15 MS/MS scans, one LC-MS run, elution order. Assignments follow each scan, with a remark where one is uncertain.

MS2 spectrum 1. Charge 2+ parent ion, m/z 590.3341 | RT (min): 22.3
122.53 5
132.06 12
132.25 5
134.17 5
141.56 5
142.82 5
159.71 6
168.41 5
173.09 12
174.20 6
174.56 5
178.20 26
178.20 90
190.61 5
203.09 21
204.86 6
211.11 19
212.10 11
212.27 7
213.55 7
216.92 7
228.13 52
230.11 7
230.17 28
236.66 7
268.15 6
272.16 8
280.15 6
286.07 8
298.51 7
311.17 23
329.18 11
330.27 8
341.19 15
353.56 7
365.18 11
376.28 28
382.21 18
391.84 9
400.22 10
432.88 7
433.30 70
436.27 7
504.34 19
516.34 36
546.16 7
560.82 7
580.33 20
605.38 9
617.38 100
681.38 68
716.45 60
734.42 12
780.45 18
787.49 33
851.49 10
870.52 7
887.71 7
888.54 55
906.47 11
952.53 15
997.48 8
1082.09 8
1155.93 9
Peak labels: 376.28 [y1 +K[TMT6plex]], 433.30 [y2 +G], 580.33 [y3 +M[Oxidation]], 681.38 [y4 +T], 341.19 [y4^2+], 780.45 [y5 +V], 851.49 [y6 +A], 952.53 [y7 +T], 228.13 [b2 +VQ], 329.18 [b3 +T], 400.22 [b4 +A], 516.34 [y3-CH4SO], 617.38 [y4-CH4SO], 716.45 [y5-CH4SO], 787.49 [y6-CH4SO], 888.54 [y7-CH4SO], 211.11 [b2-NH3], 311.17 [b3-H2O], 382.21 [b4-H2O], 272.16 [internal TAV], 230.17 [cleaved tag]
Best hit: VQTAVTM[Oxidation]GK[TMT6plex] (prob. 0.99)
Molecular formula: C47[13C]4H91N12[15N]O16S | Explained intensity: 61% | Bonds covered: 7 of 8

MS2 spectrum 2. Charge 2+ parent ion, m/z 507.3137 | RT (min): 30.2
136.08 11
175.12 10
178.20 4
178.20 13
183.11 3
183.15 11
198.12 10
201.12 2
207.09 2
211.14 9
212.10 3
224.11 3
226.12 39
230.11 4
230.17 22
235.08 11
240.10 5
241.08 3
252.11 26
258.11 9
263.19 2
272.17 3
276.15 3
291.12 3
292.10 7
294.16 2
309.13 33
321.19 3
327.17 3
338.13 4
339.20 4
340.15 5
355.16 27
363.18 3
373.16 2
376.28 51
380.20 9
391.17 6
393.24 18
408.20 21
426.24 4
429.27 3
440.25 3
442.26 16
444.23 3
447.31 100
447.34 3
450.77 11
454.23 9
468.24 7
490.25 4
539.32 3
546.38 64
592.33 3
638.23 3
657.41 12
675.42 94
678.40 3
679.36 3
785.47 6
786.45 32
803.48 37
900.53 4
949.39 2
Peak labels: 376.28 [y1 +K[TMT6plex]], 447.31 [y2 +A], 546.38 [y3 +V], 675.42 [y4 +E], 803.48 [y5 +Q], 900.53 [y6 +P], 450.77 [y6^2+], 211.14 [b2 +LP], 339.20 [b3 +Q], 468.24 [b4 +E], 657.41 [y4-H2O], 785.47 [y5-H2O], 786.45 [y5-NH3], 393.24 [y5-H2O^2+], 442.26 [y6-NH3^2+], 321.19 [b3-H2O], 183.15 [a2], 440.25 [a4], 198.12 [internal PQ-CO], 226.12 [internal PQ], 230.11 [internal QE-CO], 240.10 [internal QE-H2O], 258.11 [internal QE], 355.16 [internal PQE], 454.23 [internal PQEV], 230.17 [cleaved tag]
Best hit: LPQEVAK[TMT6plex] (prob. 0.99)
Molecular formula: C43[13C]4H81N10[15N]O13 | Explained intensity: 72% | Bonds covered: 6 of 6 | Protein: Deoxynucleoside triphosphate triphosphohydrolase SAMHD1 (Samhd1, Q60710) | Organism: Mus musculus

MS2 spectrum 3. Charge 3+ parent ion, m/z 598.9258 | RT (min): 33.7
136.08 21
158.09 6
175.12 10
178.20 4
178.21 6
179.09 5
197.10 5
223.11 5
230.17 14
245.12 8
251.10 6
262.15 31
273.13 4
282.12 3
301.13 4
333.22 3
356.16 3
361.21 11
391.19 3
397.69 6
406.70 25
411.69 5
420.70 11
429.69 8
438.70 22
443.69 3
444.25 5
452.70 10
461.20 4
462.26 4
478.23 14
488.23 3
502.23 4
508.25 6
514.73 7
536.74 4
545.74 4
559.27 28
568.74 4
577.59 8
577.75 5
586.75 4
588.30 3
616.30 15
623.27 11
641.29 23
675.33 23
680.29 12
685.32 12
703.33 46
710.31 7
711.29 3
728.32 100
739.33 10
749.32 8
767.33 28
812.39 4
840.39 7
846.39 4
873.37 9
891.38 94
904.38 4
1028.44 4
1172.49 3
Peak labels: 175.12 [y1 +R], 262.15 [y2 +S], 391.19 [y3 +E], 478.23 [y4 +S], 641.29 [y5 +Y], 728.32 [y6 +S], 891.38 [y7 +Y], 1028.44 [y8 +H], 514.73 [y8^2+], 1172.49 [y10 +GS], 586.75 [y10^2+], 361.21 [b1 +[TMT6plex]-M], 508.25 [b2 +M[Oxidation]], 623.27 [b3 +N[Deamidated]], 680.29 [b4 +G], 767.33 [b5 +S], 904.38 [b6 +H], 452.70 [b6^2+], 577.75 [b8^2+ +YS], 158.09 [y1-NH3], 245.12 [y2-NH3], 461.20 [y4-NH3], 710.31 [y6-H2O], 711.29 [y6-NH3], 873.37 [y7-H2O], 444.25 [b2-CH4SO], 559.27 [b3-CH4SO], 616.30 [b4-CH4SO], 703.33 [b5-CH4SO], 749.32 [b5-H2O], 840.39 [b6-CH4SO], 443.69 [b6-H2O^2+], 568.74 [b8-H2O^2+], 333.22 [a1], 739.33 [a5], 577.59 [parent-CH4SO^3+], 223.11 [internal YS-CO], 251.10 [internal YS], 273.13 [internal HY-CO], 282.12 [internal GSH], 301.13 [internal HY], 136.08 [imm Y], 230.17 [cleaved tag]
Best hit: [TMT6plex]-MM[Oxidation]N[Deamidated]GSHYSYSESR (prob. 0.95)
Molecular formula: C71[13C]4H112N19[15N]O27S2 | Explained intensity: 79% | Bonds covered: 12 of 12 | Protein: Parkinson disease protein 7 homolog (Park7, Q99LX0) | Organism: Mus musculus

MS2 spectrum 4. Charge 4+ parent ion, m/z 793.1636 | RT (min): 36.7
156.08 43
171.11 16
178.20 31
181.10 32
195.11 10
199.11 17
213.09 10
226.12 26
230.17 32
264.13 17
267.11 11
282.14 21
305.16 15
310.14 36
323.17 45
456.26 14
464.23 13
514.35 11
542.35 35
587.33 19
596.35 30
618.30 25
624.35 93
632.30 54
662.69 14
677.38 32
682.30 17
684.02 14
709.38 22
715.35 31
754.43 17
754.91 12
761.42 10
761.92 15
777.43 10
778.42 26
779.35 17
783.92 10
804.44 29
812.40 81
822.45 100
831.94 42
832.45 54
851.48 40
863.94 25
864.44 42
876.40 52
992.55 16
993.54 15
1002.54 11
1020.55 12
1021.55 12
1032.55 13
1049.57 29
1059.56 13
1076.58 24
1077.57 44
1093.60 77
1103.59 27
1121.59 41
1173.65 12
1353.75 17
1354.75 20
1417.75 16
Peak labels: 156.08 [y1 +H], 682.30 [y6], 779.35 [y7 +P], 876.40 [y8 +P], 1417.75 [y11 +PSK[TMT6plex]], 709.38 [y11^2+], 863.94 [y14^2+ +PPD], 456.26 [b4], 624.35 [b6 +PA], 822.45 [b8 +PT], 1020.55 [b10 +PT], 1121.59 [b11 +T], 267.11 [y2-NH3], 464.23 [y4-CH4SO], 618.30 [y6-CH4SO], 715.35 [y7-CH4SO], 812.40 [y8-CH4SO], 1353.75 [y11-CH4SO], 677.38 [y11-CH4SO^2+], 831.94 [y14-CH4SO^2+], 804.44 [b8-H2O], 1002.54 [b10-H2O], 1103.59 [b11-H2O], 596.35 [a6], 992.55 [a10], 1093.60 [a11], 310.14 [internal PPD], 323.17 [internal PPQ], 542.35 [internal PSK[TMT6plex]], 632.30 [internal PPQPPD], 754.43 [internal PDPSK[TMT6plex]], 851.48 [internal PPDPSK[TMT6plex]], 230.17 [cleaved tag], 832.45 [y14-CH4SO^2+ isotope], 864.44 [y14^2+ isotope], 1021.55 [b10 isotope], 1354.75 [y11-CH4SO isotope]
Best hit: RPTTPAPTPTTPPQPPDPSK[TMT6plex]PPPGPM[Oxidation]QH (prob. 0.65); or RPTTPAPTPTTPPQPPDPSK[TMT6plex]PPP[Oxidation]GPMQH (prob. 0.20)
Positional isomers that this scan does not fully resolve.
Protein: E3 ubiquitin-protein ligase PPP1R11 (Ppp1r11, A5A4Y9) | Organism: Mus musculus

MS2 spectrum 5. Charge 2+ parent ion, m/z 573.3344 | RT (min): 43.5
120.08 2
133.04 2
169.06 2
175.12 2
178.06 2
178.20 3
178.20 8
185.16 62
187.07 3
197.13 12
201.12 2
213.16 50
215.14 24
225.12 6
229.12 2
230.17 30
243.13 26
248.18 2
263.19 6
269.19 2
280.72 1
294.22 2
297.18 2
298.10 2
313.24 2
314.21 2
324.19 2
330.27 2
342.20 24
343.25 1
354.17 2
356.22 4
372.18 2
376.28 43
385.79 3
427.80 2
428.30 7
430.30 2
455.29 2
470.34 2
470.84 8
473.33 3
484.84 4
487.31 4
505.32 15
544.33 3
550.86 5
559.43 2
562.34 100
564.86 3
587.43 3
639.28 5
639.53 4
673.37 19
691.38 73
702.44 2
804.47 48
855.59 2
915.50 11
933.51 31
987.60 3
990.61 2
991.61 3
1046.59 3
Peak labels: 376.28 [y1 +K[TMT6plex]], 505.32 [y2 +E], 562.34 [y3 +G], 691.38 [y4 +E], 804.47 [y5 +L], 933.51 [y6 +E], 1046.59 [y7 +L], 213.16 [b2 +VL], 342.20 [b3 +E], 455.29 [b4 +L], 487.31 [y2-H2O], 544.33 [y3-H2O], 673.37 [y4-H2O], 915.50 [y6-H2O], 324.19 [b3-H2O], 185.16 [a2], 314.21 [a3], 169.06 [internal EG-H2O], 187.07 [internal EG], 215.14 [internal LE-CO], 225.12 [internal LE-H2O], 243.13 [internal LE], 354.17 [internal ELE-H2O], 356.22 [internal LEL], 372.18 [internal ELE], 230.17 [cleaved tag]
Best hit: VLELEGEK[TMT6plex] (prob. 0.99)
Molecular formula: C48[13C]4H89N10[15N]O17 | Explained intensity: 83% | Bonds covered: 7 of 7 | Protein: COP9 signalosome complex subunit 2 (Cops2, P61202) | Organism: Mus musculus

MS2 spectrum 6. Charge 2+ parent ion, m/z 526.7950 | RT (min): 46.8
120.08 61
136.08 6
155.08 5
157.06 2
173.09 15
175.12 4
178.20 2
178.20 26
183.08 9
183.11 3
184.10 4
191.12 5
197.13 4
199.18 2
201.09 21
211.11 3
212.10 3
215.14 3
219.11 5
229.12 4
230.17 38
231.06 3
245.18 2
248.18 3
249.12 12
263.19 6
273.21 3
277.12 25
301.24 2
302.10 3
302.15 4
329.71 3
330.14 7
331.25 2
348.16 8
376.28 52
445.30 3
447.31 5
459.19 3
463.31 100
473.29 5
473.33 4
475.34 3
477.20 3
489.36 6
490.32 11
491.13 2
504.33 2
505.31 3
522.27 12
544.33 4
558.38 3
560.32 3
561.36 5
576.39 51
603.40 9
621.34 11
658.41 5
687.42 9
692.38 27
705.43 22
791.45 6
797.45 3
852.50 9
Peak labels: 376.28 [y1 +K[TMT6plex]], 463.31 [y2 +S], 576.39 [y3 +I], 705.43 [y4 +E], 852.50 [y5 +F], 201.09 [b2 +EA], 348.16 [b3 +F], 477.20 [b4 +E], 445.30 [y2-H2O], 558.38 [y3-H2O], 687.42 [y4-H2O], 183.08 [b2-H2O], 330.14 [b3-H2O], 459.19 [b4-H2O], 173.09 [a2], 191.12 [internal AF-CO], 219.11 [internal AF], 249.12 [internal FE-CO], 277.12 [internal FE], 120.08 [imm F], 230.17 [cleaved tag]
Best hit: EAFEISK[TMT6plex] (prob. 0.98)
Molecular formula: C45[13C]4H78N9[15N]O15 | Explained intensity: 66% | Bonds covered: 5 of 6

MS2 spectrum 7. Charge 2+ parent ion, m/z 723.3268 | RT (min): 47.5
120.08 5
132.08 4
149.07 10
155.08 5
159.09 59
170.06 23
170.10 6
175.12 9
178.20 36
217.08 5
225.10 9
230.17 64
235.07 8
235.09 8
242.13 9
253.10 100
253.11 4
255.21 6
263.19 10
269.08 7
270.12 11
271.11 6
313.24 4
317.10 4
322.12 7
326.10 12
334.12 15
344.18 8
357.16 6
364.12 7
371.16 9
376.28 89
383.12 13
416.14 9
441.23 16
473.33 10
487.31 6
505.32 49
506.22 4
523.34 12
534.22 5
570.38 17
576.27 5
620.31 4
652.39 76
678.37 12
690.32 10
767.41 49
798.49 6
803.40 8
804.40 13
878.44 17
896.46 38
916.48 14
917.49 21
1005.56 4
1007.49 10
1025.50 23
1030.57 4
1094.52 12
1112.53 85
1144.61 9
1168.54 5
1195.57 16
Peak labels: 376.28 [y1 +K[TMT6plex]], 505.32 [y2 +E], 652.39 [y3 +F], 767.41 [y4 +D], 896.46 [y5 +E], 1025.50 [y6 +E], 1112.53 [y7 +S], 334.12 [b2 +WM[Oxidation]], 487.31 [y2-H2O], 878.44 [y5-H2O], 1007.49 [y6-H2O], 1094.52 [y7-H2O], 1195.57 [y8-CH4SO], 270.12 [b2-CH4SO], 357.16 [b3-CH4SO], 217.08 [internal SE], 235.07 [internal M[Oxidation]S], 364.12 [internal M[Oxidation]SE], 120.08 [imm F], 159.09 [imm W], 230.17 [cleaved tag]
Best hit: WM[Oxidation]SEEDFEK[TMT6plex] (prob. 0.99)
Molecular formula: C61[13C]4H93N12[15N]O22S | Explained intensity: 57% | Bonds covered: 7 of 8 | Protein: Phosphoenolpyruvate carboxykinase, cytosolic [GTP] (Pck1, Q9Z2V4) | Organism: Mus musculus

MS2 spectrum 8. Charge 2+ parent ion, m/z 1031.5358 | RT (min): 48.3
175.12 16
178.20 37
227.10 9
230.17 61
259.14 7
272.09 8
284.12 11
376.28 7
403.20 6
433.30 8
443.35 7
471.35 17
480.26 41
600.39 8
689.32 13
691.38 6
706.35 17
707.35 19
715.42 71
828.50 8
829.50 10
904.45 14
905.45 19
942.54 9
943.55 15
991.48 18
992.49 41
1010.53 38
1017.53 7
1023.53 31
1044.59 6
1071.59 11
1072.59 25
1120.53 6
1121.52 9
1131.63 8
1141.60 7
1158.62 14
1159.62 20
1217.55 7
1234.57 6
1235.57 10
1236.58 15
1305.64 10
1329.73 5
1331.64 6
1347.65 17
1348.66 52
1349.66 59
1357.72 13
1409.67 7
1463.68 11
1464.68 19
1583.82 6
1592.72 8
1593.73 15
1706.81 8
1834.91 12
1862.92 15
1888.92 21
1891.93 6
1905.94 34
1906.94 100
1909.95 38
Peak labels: 175.12 [y1 +R], 480.26 [y4 +GFT], 706.35 [y6 +PE], 904.45 [y8 +PT], 991.48 [y9 +S], 1120.53 [y10 +E], 1234.57 [y11 +N], 1347.65 [y12 +I], 471.35 [b2 +K[TMT6plex]L], 600.39 [b3 +E], 715.42 [b4 +D], 828.50 [b5 +I], 942.54 [b6 +N], 1071.59 [b7 +E], 1158.62 [b8 +S], 259.14 [y2-NH3], 689.32 [y6-NH3], 1217.55 [y11-NH3], 443.35 [a2], 284.12 [internal PEG], 230.17 [cleaved tag]
Best hit: K[TMT6plex]LEDINESPTPEGFTR (prob. 0.55); or [TMT6plex]-KLEDINESPTPEGFTR (prob. 0.40)
Positional isomers that this scan does not fully resolve.
Protein: Cytochrome P450 2A12 (Cyp2a12, P56593) | Organism: Mus musculus

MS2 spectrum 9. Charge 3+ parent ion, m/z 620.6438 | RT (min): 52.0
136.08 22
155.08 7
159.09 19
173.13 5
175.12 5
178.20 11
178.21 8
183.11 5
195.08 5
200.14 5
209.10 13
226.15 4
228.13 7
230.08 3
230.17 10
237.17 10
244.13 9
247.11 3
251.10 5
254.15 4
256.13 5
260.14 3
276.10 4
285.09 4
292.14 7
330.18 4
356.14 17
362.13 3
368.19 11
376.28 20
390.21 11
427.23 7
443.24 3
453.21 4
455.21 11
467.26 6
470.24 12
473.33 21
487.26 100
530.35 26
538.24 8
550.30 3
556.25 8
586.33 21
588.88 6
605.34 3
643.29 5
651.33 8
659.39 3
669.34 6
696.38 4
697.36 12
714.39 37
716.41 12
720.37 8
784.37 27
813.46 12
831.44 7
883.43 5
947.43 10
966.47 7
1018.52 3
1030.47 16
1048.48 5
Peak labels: 376.28 [y1 +K[TMT6plex]], 473.33 [y2 +P], 237.17 [y2^2+], 530.35 [y3 +G], 659.39 [y4 +E], 716.41 [y5 +G], 831.44 [y6 +D], 276.10 [b2 +QM[Oxidation]], 643.29 [b6], 159.09 [imm W], 230.17 [cleaved tag]
Best hit: QM[Oxidation]PGVNVTWDGEGPK[TMT6plex] (prob. 0.90); or QMP[Oxidation]GVNVTWDGEGPK[TMT6plex] (prob. 0.05)
Positional isomers that this scan does not fully resolve.
Molecular formula: C78[13C]4H127N20[15N]O26S | Explained intensity: 20% | Bonds covered: 8 of 14 | Protein: Pyruvate dehydrogenase protein X component, mitochondrial (Pdhx, Q8BKZ9) | Organism: Mus musculus

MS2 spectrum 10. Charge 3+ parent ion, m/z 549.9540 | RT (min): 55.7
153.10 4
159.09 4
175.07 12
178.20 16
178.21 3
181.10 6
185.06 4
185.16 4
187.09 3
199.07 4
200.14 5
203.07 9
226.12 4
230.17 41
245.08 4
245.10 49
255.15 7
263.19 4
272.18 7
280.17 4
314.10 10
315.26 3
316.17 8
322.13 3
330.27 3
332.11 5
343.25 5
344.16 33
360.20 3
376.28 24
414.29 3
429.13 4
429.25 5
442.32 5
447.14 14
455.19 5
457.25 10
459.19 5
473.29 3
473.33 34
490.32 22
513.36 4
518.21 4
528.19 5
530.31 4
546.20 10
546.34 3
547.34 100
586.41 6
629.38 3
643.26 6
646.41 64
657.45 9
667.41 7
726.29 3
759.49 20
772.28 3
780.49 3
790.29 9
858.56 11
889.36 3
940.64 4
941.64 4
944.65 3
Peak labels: 376.28 [y1 +K[TMT6plex]], 490.32 [y2 +N], 547.34 [y3 +G], 646.41 [y4 +V], 759.49 [y5 +L], 858.56 [y6 +V], 203.07 [b2 +DS], 332.11 [b3 +E], 447.14 [b4 +D], 546.20 [b5 +V], 643.26 [b6 +P], 790.29 [b7 +M[Oxidation]], 889.36 [b8 +V], 473.29 [y2-NH3], 530.31 [y3-NH3], 629.38 [y4-NH3], 185.06 [b2-H2O], 314.10 [b3-H2O], 429.13 [b4-H2O], 528.19 [b5-H2O], 726.29 [b7-CH4SO], 772.28 [b7-H2O], 175.07 [a2], 518.21 [a5], 245.08 [internal ED], 245.10 [internal PM[Oxidation]], 344.16 [internal VPM[Oxidation]], 360.20 [internal M[Oxidation]VL], 457.25 [internal PM[Oxidation]VL], 459.19 [internal DVPM[Oxidation]], 230.17 [cleaved tag]
Best hit: DSEDVPM[Oxidation]VLVGNK[TMT6plex] (prob. 0.99)
Molecular formula: C67[13C]4H119N16[15N]O25S | Explained intensity: 72% | Bonds covered: 11 of 12 | Protein: GTPase KRas (Kras, P32883) | Organism: Mus musculus

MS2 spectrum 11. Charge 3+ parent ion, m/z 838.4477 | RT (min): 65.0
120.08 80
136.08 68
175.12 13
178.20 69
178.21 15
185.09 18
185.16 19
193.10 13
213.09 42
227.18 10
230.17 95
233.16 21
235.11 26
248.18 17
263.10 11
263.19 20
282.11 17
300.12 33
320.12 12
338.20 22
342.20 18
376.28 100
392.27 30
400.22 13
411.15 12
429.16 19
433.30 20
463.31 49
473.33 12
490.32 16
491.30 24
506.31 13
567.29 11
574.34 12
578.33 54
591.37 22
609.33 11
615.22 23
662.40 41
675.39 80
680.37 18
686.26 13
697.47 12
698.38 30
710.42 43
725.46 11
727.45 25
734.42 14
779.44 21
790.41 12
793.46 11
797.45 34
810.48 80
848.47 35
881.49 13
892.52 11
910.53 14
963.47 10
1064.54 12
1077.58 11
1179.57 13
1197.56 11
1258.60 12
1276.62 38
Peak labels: 376.28 [y1 +K[TMT6plex]], 662.40 [y4 +SQA], 848.47 [y6 +GE], 1064.54 [y8 +SE], 1179.57 [y9 +D], 1276.62 [y10 +P], 698.38 [b8], 797.45 [b9 +V], 910.53 [b10 +L], 1258.60 [y10-H2O], 609.33 [b7-H2O], 680.37 [b8-H2O], 779.44 [b9-H2O], 892.52 [b10-H2O], 185.16 [a2], 282.11 [internal PDS-H2O], 300.12 [internal PDS], 342.20 [internal LLD], 429.16 [internal PDSE], 615.22 [internal PDSEGE], 230.17 [cleaved tag]
Best hit: LVGQGATAVLLDVPDSEGESQAK[TMT6plex] (prob. 0.90)
Molecular formula: C105[13C]4H182N27[15N]O39 | Explained intensity: 36% | Bonds covered: 9 of 22 | Protein: 3-hydroxyacyl-CoA dehydrogenase type-2 (Hsd17b10, O08756) | Organism: Mus musculus

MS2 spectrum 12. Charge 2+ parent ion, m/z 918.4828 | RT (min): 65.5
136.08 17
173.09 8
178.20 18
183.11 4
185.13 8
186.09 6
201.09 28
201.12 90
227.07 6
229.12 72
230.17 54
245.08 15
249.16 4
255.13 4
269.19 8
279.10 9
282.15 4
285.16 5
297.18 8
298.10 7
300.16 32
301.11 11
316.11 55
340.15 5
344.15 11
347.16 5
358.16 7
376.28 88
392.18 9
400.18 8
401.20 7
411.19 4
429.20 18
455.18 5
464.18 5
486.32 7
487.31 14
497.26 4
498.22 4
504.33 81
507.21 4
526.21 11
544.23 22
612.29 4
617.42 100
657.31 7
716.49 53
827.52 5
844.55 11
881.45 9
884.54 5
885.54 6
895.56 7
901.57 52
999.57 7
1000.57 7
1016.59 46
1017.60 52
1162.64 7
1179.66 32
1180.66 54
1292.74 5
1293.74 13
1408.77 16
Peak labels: 376.28 [y1 +K[TMT6plex]], 504.33 [y2 +Q], 617.42 [y3 +L], 716.49 [y4 +V], 844.55 [y5 +Q], 901.57 [y6 +G], 1016.59 [y7 +D], 1179.66 [y8 +Y], 1292.74 [y9 +L], 229.12 [b2 +DL], 300.16 [b3 +A], 429.20 [b4 +E], 544.23 [b5 +D], 657.31 [b6 +L], 486.32 [y2-H2O], 487.31 [y2-NH3], 827.52 [y5-NH3], 884.54 [y6-NH3], 999.57 [y7-NH3], 1162.64 [y8-NH3], 282.15 [b3-H2O], 411.19 [b4-H2O], 526.21 [b5-H2O], 201.12 [a2], 401.20 [a4], 173.09 [internal AE-CO], 185.13 [internal LA], 186.09 [internal GQ], 201.09 [internal AE], 227.07 [internal ED-H2O], 245.08 [internal ED], 279.10 [internal YD], 285.16 [internal GQV], 298.10 [internal AED-H2O], 301.11 [internal DGQ], 316.11 [internal AED], 340.15 [internal EDL-H2O], 358.16 [internal EDL], 392.18 [internal DLY], 400.18 [internal DGQV], 464.18 [internal YDGQ], 507.21 [internal DLYD], 136.08 [imm Y], 230.17 [cleaved tag], 1000.57 [y7-NH3 isotope], 1017.60 [y7 isotope]
Best hit: DLAEDLYDGQVLQK[TMT6plex] (prob. 0.99)
Molecular formula: C78[13C]4H131N18[15N]O28 | Explained intensity: 86% | Bonds covered: 12 of 13 | Protein: Alpha-parvin (Parva, Q9EPC1) | Organism: Mus musculus

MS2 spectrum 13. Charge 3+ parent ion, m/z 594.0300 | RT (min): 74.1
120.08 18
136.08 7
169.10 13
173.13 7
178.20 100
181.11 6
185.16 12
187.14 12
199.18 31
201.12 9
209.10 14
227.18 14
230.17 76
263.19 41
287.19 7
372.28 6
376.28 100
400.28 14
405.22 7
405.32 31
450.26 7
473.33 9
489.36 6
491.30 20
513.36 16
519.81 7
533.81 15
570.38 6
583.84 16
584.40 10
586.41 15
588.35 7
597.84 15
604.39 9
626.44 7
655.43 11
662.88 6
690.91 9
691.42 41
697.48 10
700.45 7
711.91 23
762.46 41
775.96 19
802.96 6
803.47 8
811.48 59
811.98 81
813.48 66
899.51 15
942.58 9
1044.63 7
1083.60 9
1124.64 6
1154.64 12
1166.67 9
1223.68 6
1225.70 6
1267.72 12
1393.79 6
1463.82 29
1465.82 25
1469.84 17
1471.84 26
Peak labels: 376.28 [y1 +K[TMT6plex]], 489.36 [y2 +I], 586.41 [y3 +P], 1083.60 [y7], 1154.64 [y8 +A], 1267.72 [y9 +L], 690.91 [y10^2+ +L], 287.19 [b1 +[TMT6plex]-G], 400.28 [b2 +L], 513.36 [b3 +L], 626.44 [b4 +L], 697.48 [b5 +A], 372.28 [a2], 588.35 [parent-NH3^3+], 120.08 [imm F], 230.17 [cleaved tag]
Best hit: [TMT6plex]-GLLLAFAEQPIK[TMT6plex] with a sodium ion in place of a proton (+21.982 Da) (unlocalised) (prob. 0.90)
Protein: FGGY carbohydrate kinase domain-containing protein (Fggy, A2AJL3) | Organism: Mus musculus

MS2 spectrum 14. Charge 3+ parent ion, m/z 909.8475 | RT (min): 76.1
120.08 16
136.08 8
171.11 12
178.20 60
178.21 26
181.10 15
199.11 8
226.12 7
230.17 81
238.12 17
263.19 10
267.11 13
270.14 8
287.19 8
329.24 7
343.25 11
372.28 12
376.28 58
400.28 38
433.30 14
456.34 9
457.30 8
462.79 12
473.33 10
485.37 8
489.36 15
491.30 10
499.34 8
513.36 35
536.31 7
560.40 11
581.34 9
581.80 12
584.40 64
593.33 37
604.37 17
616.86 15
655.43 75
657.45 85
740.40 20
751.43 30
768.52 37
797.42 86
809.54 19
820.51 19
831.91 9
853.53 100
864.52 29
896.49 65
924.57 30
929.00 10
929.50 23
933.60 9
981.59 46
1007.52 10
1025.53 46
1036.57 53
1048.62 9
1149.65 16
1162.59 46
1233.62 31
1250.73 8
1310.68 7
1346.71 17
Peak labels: 376.28 [y1 +K[TMT6plex]], 536.31 [y2 +C[Carbamidomethyl]], 593.33 [y3 +G], 740.40 [y4 +F], 797.42 [y5 +G], 896.49 [y6 +V], 1025.53 [y7 +E], 1162.59 [y8 +H], 581.80 [y8^2+], 1233.62 [y9 +A], 1346.71 [y10 +L], 929.00 [y16^2+], 343.25 [b1 +[TMT6plex]-L], 456.34 [b2 +I], 1007.52 [y7-H2O], 226.12 [internal AGP], 270.14 [internal PTA], 120.08 [imm F], 230.17 [cleaved tag], 929.50 [y16^2+ isotope]
Best hit: [TMT6plex]-LIAAIC[Carbamidomethyl]AGPTALLAHEVGFGC[Carbamidomethyl]K[TMT6plex] (prob. 0.90)
Molecular formula: C117[13C]8H205N29[15N]2O32S2 | Explained intensity: 36% | Bonds covered: 13 of 21 | Protein: Parkinson disease protein 7 homolog (Park7, Q99LX0) | Organism: Mus musculus

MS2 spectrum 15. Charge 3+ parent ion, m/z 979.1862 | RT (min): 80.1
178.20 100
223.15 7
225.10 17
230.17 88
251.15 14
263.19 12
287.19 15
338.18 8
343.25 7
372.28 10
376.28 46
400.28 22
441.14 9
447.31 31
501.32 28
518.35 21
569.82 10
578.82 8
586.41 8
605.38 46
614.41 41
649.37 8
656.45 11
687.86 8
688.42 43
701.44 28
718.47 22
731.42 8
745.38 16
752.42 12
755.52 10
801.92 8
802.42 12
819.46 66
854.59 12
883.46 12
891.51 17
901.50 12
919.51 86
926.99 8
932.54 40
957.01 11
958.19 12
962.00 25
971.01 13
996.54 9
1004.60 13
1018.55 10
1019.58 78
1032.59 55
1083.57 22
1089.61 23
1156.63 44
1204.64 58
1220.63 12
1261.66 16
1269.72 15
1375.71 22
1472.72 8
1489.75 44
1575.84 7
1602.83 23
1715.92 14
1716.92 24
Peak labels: 376.28 [y1 +K[TMT6plex]], 447.31 [y2 +A], 518.35 [y3 +A], 605.38 [y4 +S], 752.42 [y5 +M[Oxidation]], 883.46 [y6 +M], 996.54 [y7 +I], 1083.57 [y8 +S], 1220.63 [y9 +H], 287.19 [b1 +[TMT6plex]-G], 400.28 [b2 +L], 501.32 [b3 +T], 614.41 [b4 +L], 701.44 [b5 +S], 919.51 [b6 +W[Dioxidation]], 1032.59 [b7 +I], 1089.61 [b8 +G], 1204.64 [b9 +D], 1261.66 [b10 +G], 1375.71 [b11 +N], 1489.75 [b12 +N], 1602.83 [b13 +I], 1715.92 [b14 +L], 926.99 [b15^2+ +H], 688.42 [y5-CH4SO], 819.46 [y6-CH4SO], 932.54 [y7-CH4SO], 1019.58 [y8-CH4SO], 1156.63 [y9-CH4SO], 1269.72 [y10-CH4SO], 901.50 [b6-H2O], 1472.72 [b12-NH3], 962.00 [b16-NH3^2+], 372.28 [a2], 586.41 [a4], 891.51 [a6], 1004.60 [a7], 223.15 [internal LH-CO], 225.10 [internal HS], 251.15 [internal LH], 338.18 [internal LHS], 230.17 [cleaved tag], 1716.92 [b14 isotope]
Best hit: [TMT6plex]-GLTLSW[Dioxidation]IGDGNNILHSIMM[Oxidation]SAAK[TMT6plex] (prob. 0.85)
Molecular formula: C122[13C]8H213N31[15N]2O39S2 | Explained intensity: 80% | Bonds covered: 22 of 22 | Protein: Ornithine transcarbamylase, mitochondrial (Otc, P11725) | Organism: Mus musculus

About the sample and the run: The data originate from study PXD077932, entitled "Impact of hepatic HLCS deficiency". Sample source (organism): Mus musculus. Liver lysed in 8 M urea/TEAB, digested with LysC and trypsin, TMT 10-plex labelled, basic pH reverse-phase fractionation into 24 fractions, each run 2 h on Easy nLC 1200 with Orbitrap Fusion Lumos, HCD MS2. Sample details: run type: fraction series; material: liver; genotype: Hlcs floxed; time: 24 h fasted; tmt mix: eGFP-injected control and iCre-injected Hlcs liver knockout; fraction: 24. Digestion: trypsin. How were the spectra acquired? On Orbitrap Fusion Lumos, using HCD.